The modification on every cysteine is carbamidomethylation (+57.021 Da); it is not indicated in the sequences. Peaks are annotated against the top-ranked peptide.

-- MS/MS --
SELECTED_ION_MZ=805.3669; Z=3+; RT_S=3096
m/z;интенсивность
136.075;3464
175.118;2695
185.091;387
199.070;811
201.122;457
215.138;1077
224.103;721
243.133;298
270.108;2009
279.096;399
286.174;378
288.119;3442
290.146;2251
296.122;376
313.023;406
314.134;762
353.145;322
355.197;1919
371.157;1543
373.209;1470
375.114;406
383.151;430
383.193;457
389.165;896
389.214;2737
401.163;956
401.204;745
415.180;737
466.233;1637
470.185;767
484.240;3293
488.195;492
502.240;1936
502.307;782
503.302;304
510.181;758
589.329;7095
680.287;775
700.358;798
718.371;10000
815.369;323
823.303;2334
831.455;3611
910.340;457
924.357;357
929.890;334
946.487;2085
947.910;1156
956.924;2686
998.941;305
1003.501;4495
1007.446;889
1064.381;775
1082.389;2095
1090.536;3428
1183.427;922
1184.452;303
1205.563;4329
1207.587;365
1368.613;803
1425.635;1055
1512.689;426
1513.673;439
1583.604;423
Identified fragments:
175.118,y1 +R
290.146,y2 +D
389.214,y3 +V
589.329,y5 +SL
718.371,y6 +E
831.455,y7 +I
946.487,y8 +D
1003.501,y9 +G
1090.536,y10 +S
1205.563,y11 +D
1368.613,y12 +Y
1425.635,y13 +G
1512.689,y14 +S
956.924,y18^2
1007.446,y19^2 +T
288.119,b3 +ESA
401.204,b4 +I
815.369,b8
700.358,y6-H2O
947.910,y18-H2O^2
998.941,y19-NH3^2
199.070,b2-H2O
270.108,b3-H2O
383.193,b4-H2O
484.240,b5-H2O
373.209,a4
185.091,internal PS
201.122,internal SL
215.138,internal IT
243.133,internal IE
279.096,internal YD
286.174,internal AIT
296.122,internal PSE-H2O
314.134,internal PSE
375.114,internal DSGD
401.163,internal PSES
415.180,internal TPSE
488.195,internal PSESS
136.075,immonium Y
First choice: ESAITPSESSGYDSGDIESLVDR
Probability correct: 99%
Mods: none
Calculated mass: 2413.0769 Da
Explained intensity: 77%
Protein: Kinesin-like protein KIF1B (KIF1B, O60333)
Protein positions: 1555-1577
Organism: Homo sapiens
Order taken from the database: E1-A3, P6-E8, S19-L20

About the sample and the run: Sample species: Homo sapiens. Fragmentation method: HCD.